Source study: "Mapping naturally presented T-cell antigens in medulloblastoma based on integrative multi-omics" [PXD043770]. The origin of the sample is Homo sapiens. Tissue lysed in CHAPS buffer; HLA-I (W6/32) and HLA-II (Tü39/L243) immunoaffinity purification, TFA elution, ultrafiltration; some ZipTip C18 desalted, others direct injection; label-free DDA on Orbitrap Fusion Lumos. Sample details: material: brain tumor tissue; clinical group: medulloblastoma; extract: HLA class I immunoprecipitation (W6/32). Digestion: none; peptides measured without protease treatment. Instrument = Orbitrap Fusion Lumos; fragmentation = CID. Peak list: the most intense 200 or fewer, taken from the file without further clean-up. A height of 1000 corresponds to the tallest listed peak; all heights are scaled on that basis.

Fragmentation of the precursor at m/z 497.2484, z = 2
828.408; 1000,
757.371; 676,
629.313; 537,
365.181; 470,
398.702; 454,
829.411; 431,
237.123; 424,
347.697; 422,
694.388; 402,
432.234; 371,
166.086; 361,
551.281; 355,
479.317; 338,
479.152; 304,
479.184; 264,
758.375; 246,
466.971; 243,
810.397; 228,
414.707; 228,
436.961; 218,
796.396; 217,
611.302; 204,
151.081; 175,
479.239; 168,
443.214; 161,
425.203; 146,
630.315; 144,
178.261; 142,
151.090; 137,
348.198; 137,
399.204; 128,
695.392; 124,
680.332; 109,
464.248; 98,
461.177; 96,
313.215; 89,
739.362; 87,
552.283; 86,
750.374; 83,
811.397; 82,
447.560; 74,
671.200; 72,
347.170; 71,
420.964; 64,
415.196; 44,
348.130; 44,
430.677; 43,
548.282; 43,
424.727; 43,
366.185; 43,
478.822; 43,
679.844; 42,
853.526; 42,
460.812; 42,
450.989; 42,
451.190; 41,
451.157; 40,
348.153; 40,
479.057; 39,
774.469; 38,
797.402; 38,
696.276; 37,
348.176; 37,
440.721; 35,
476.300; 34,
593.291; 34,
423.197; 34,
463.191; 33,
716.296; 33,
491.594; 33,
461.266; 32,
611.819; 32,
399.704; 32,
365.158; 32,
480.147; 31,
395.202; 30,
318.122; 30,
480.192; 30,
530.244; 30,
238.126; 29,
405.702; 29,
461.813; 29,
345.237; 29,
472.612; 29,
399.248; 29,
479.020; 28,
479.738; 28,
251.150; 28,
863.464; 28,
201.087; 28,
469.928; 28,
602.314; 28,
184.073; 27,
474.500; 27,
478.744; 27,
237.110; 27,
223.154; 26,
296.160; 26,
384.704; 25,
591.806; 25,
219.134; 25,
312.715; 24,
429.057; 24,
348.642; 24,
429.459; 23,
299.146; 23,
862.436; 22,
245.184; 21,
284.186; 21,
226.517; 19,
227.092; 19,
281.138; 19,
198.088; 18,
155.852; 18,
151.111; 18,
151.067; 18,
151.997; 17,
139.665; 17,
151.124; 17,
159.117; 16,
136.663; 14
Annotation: 166.086 y1 | 201.087 int. AE | 237.123 y2 | 238.126 y2 M+1 | 296.160 b3-H2O | 347.170 y3-H2O | 348.153 y3-NH3 | 365.181 y3 | 366.185 y3 M+1 | 425.203 b4-H2O | 443.214 b4 | 464.248 y4 | 530.244 b5 | 551.281 y5 | 552.283 y5 M+1 | 611.302 b6-H2O | 629.313 b6 | 630.315 b6 M+1 | 739.362 b7-H2O | 757.371 b7 | 758.375 b7 M+1 | 810.397 b8-H2O | 811.397 b8-H2O M+1 | 828.408 b8 | 829.411 b8 M+1
Best candidate: EIAESVQAF - very strong
Precursor mass error: +0.8 ppm
Matched intensity: 46%
Bond coverage: 5 of 8
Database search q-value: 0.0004
Source protein: Alpha- and gamma-adaptin-binding protein p34 (AAGAB, Q6PD74)
Residues: 72-80
Order taken from the database: E1-E4